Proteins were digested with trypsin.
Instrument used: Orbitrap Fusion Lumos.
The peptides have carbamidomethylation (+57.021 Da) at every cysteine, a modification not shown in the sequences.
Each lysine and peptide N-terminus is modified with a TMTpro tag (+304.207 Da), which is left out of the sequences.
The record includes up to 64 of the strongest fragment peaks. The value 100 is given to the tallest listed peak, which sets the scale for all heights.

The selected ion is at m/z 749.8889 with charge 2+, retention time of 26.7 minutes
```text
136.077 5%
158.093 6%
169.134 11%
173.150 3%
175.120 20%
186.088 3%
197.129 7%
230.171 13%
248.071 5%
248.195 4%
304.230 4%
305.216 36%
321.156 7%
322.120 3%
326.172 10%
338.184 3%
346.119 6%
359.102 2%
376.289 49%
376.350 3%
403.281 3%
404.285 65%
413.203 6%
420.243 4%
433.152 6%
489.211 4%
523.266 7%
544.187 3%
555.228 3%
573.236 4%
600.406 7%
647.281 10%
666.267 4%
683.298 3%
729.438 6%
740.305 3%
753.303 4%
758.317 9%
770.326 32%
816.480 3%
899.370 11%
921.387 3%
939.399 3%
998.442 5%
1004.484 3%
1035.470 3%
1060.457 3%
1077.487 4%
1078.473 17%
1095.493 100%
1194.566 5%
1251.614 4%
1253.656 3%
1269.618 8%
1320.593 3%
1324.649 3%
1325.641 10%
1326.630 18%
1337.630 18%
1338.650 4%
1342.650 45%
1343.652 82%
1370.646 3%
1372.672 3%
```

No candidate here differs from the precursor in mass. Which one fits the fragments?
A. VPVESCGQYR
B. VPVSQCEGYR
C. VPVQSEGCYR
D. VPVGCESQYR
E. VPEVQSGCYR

Candidate A. Matched fragment ions of the b and y series: 12 for A, 8 for B, 9 for C, 8 for D and 9 for E.

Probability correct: 99%
Interpreted peaks:
ion	m/z
y1	175.120
y2	338.184
y4	523.266
y5	683.298
y6	770.326
y7	899.370
y8	998.442
y9	1095.493
b1	404.285
b3	600.406
b5	816.480
b9	1324.649
y1-NH3	158.093
y2-NH3	321.156
y5-NH3	666.267
y6-NH3	753.303
y9-H2O	1077.487
y9-NH3	1078.473
a1	376.289
int PV-CO	169.134
int GQ	186.088
int PV	197.129
int SC	248.071
int PVE	326.172
int CGQ	346.119
int PVES	413.203
int SCGQ	433.152
int PVESC	573.236
Imm-Y	136.077
whole tag	305.216